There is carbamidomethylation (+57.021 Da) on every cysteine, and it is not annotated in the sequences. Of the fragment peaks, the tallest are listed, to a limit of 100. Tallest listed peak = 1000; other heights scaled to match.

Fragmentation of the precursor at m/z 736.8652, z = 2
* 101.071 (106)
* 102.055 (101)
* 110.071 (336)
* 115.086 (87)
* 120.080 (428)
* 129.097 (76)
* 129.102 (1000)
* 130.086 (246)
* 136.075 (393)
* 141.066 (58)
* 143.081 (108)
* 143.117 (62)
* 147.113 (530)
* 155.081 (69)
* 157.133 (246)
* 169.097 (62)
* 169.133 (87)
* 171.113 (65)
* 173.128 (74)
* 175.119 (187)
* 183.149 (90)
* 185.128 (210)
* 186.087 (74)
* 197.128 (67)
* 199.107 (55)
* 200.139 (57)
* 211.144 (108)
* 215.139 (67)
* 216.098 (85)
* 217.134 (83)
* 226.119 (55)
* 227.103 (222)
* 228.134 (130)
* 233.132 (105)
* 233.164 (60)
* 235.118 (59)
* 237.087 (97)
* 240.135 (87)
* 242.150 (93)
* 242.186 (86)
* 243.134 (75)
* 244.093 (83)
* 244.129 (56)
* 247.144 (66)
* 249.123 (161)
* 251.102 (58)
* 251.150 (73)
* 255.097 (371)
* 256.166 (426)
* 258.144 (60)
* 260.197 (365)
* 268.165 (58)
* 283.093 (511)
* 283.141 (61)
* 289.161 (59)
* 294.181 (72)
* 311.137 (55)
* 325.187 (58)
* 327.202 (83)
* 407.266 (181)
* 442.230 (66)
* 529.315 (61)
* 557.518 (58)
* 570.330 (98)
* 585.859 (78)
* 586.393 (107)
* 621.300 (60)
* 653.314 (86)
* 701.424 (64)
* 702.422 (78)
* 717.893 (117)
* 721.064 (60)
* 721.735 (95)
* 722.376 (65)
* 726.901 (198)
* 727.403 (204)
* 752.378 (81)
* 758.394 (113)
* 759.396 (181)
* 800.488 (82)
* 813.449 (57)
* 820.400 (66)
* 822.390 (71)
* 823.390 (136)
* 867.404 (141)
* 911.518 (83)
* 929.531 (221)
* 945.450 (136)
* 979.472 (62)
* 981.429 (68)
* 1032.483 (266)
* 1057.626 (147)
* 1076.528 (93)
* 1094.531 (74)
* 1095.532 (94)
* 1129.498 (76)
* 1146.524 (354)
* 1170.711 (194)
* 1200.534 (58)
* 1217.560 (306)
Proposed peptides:
#1 AAIANSCNTYFLK - 0.50
#2 AALANSCNTYFLK - 0.50
These differ only by I and L, which have the same mass.
Precursor neutral mass: 1471.716 Da
Assigned peaks, assuming the first:
mz,ion
147.113,y1
260.197,y2
407.266,y3
570.330,y4
945.450,y7
1032.483,y8
1146.524,y9
1217.560,y10
143.081,b2
256.166,b3
327.202,b4
129.102,y1-H2O
130.086,y1-NH3
242.186,y2-H2O
1129.498,y9-NH3
1200.534,y10-NH3
115.086,a2
120.080,imm. F
136.075,imm. Y

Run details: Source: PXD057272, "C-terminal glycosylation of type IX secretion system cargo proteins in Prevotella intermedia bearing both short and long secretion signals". The sample material stems from Prevotella intermedia ATCC 25611 = DSM 20706. Experimental condition: strain: ATCC 25611; medium: brain-heart infusion and tryptic soy broth with hemin, vitamin K and cysteine; time: 24 h growth. Digestion enzyme: trypsin. The data come from Orbitrap Fusion Lumos.